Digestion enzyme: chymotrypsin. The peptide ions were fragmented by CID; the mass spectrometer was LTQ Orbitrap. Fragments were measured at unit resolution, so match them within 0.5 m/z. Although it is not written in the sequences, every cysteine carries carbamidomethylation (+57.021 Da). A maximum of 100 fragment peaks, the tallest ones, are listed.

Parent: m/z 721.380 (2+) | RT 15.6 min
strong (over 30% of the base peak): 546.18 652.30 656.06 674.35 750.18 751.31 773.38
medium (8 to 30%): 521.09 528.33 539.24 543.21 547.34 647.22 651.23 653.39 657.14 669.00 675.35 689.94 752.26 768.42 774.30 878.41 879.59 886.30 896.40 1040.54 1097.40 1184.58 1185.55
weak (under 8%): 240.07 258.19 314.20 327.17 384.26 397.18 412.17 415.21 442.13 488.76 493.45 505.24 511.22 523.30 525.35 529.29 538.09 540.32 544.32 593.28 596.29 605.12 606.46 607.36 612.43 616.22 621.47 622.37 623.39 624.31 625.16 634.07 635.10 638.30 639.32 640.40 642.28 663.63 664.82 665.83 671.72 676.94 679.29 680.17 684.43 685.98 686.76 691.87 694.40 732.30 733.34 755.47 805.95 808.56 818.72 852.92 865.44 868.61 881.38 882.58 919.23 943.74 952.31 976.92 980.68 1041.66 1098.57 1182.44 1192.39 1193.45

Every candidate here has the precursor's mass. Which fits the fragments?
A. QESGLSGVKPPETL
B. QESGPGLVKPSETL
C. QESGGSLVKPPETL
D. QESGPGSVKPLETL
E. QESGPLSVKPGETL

B, which is QESGPGLVKPSETL. Matched b and y ions: 12 for A, 18 for B, 14 for C, 12 for D and 12 for E.

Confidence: 99%
Ion assignments: {"240.07": "b2-H2O", "258.19": "b2", "327.17": "b3-H2O", "521.09": "y10(2+)", "538.09": "b6-H2O", "539.24": "b6-NH3", "540.32": "b6-NH3 13C", "546.18": "y5", "547.34": "y5 13C", "651.23": "b7-H2O", "652.30": "b7-NH3", "653.39": "b7-NH3 13C", "656.06": "b13(2+)", "674.35": "y6", "675.35": "y6 13C", "751.31": "b8-NH3", "752.26": "b8-NH3 13C", "755.47": "y7-H2O", "768.42": "b8", "773.38": "y7", "774.30": "y7 13C", "878.41": "b9-H2O", "879.59": "b9-H2O 13C", "896.40": "b9", "1040.54": "y10", "1041.66": "y10 13C", "1184.58": "y12", "1185.55": "y12 13C"}